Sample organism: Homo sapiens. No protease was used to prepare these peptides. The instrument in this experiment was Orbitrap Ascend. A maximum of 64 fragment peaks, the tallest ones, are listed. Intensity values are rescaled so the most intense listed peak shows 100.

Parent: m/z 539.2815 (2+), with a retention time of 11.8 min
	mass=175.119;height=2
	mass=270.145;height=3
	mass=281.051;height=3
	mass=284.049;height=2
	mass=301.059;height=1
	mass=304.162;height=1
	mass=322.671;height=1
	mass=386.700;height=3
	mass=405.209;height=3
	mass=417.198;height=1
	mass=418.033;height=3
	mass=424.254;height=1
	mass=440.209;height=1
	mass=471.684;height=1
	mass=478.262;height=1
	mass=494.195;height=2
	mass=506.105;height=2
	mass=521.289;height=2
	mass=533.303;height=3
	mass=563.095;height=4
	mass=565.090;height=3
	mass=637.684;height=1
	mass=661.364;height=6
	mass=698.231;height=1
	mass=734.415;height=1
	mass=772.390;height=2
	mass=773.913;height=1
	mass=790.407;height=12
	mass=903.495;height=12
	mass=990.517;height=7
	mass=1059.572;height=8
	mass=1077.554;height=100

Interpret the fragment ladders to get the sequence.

Precursor at m/z 539.2815 and 2+, hence neutral mass 1076.548 Da.

With water plus a proton (19.018) as the starting point, the y ladder from the C-terminus reads:
y1 175.119: +156.101 = R
y2 304.162: +129.043 = E
y3 405.209: +101.047 = T
y4 533.303: +128.094 = K
y5 661.364: +128.061 = Q
y6 790.407: +129.043 = E
y7 903.495: +113.088 = L/I
y8 990.517: +87.022 = S
Last y ion to MH+: 87.04 = S

Peptide matched to the spectrum: SSIEQKTER, computed mass 1076.546 Da. Telling L from I takes more than these masses.

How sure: 0.99
Peak assignments: 175.119 (y1), 304.162 (y2), 405.209 (y3), 533.303 (y4), 661.364 (y5), 790.407 (y6), 903.495 (y7), 990.517 (y8), 417.198 (b4), 322.671 (y5-NH3^2), 772.390 (y6-H2O), 386.700 (y6-H2O^2), 270.145 (b3-H2O), 1077.554 (precursor)